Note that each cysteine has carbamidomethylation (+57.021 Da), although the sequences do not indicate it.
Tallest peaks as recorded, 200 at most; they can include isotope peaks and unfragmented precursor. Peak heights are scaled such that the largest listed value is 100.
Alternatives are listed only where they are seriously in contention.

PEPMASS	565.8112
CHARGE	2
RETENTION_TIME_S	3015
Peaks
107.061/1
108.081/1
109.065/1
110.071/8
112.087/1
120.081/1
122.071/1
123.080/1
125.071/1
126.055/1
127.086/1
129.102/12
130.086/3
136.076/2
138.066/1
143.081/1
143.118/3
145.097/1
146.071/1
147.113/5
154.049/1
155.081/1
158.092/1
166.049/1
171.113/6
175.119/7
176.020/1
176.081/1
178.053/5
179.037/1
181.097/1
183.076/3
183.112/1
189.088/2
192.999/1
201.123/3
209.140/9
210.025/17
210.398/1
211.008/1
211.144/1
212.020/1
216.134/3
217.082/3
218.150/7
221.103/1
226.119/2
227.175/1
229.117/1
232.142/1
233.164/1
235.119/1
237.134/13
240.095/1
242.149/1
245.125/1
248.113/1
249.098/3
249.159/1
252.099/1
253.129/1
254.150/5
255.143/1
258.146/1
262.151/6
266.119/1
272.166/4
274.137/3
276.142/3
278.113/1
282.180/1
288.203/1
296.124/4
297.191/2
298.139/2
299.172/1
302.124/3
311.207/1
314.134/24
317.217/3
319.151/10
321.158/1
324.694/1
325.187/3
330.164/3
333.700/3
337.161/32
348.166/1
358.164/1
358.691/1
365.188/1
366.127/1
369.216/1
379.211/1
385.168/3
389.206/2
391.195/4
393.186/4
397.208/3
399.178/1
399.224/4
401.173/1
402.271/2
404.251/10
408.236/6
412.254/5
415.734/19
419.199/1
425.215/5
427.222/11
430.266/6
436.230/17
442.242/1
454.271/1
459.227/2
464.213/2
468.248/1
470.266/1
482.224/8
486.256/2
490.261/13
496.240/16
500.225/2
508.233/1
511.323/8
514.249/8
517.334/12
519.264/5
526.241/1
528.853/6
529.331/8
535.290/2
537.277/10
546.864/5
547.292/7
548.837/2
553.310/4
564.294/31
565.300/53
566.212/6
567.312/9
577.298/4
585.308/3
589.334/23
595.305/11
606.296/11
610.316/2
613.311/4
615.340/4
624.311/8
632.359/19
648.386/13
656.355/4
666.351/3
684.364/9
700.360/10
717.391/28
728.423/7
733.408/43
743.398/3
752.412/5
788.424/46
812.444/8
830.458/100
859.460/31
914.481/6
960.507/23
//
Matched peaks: 175.119 is y1 +R | 262.151 is y2 +S | 391.195 is y3 +E | 490.261 is y4 +V | 589.334 is y5 +V | 717.391 is y6 +Q | 788.424 is y7 +A | 859.460 is y8 +A | 960.507 is y9 +T | 171.113 is b2 +GL | 272.166 is b3 +T | 158.092 is y1-NH3 | 245.125 is y2-NH3 | 700.360 is y6-NH3 | 254.150 is b3-H2O | 325.187 is b4-H2O | 143.118 is a2 | 299.172 is int AQV | 112.087 is imm(R-NH3)
Sequence: GLTAAQVVESR
Reliability: 99%
Also possible: none in contention
Modifications: none | Chemical formula: C47H83N15O17 | Precursor mass error: -1.1 ppm | Bonds covered: 9 of 10 | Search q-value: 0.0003 | Protein: Cation-transporting P-type ATPase N-terminal domain-containing protein (CHLRE_06g263950v5, A0A2K3DMX7) | Protein positions: 48-58 | Organism: Chlamydomonas reinhardtii | Stretches of unproven order: G1-L2

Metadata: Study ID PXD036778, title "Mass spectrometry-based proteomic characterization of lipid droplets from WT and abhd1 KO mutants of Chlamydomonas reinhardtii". The biological source of the sample is Chlamydomonas reinhardtii. Conditions of this sample: material: isolated lipid droplets; treatment: nitrogen starvation; genotype: abhd1-1 knockout. The enzyme used for digestion was trypsin. The instrument used was Q Exactive HF.